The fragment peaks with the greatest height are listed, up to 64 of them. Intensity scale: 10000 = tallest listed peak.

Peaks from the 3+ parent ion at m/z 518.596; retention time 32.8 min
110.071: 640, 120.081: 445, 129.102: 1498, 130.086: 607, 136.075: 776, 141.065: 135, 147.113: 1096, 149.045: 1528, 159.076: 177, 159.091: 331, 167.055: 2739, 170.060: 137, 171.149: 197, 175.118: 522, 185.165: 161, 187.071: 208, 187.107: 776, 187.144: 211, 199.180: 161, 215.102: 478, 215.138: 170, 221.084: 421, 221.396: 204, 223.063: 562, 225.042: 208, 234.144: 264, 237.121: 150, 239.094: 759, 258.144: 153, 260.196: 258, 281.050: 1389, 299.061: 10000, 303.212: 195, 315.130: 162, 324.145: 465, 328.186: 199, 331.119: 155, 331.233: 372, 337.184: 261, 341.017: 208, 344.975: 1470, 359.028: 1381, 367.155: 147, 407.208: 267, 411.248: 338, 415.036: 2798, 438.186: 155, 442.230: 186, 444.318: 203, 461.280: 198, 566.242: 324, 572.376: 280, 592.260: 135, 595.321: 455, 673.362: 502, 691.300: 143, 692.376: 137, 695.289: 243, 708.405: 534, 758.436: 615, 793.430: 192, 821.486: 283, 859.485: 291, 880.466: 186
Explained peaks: 147.113 y1 +K, 260.196 y2 +I, 331.233 y3 +A, 444.318 y4 +I, 572.376 y5 +Q, 758.436 y7 +GE, 859.485 y8 +T, 324.145 b2 +WH, 438.186 b3 +N, 566.242 b4 +Q, 695.289 b5 +E, 129.102 y1-H2O, 130.086 y1-NH3, 110.071 imm. H, 159.091 imm. W
Proposed peptide: WHNQETGEQIAIK (prob. 0.90)
PTMs: none
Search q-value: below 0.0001
Neutral mass: 1552.766 Da

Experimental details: The sample was sourced from Homo sapiens. The sample: strain: HEK293; material: cell lysate; extract: GFP-Trap affinity pull-down. The sample was digested using trypsin. Precursors were fragmented using HCD; instrument: Q Exactive HF-X.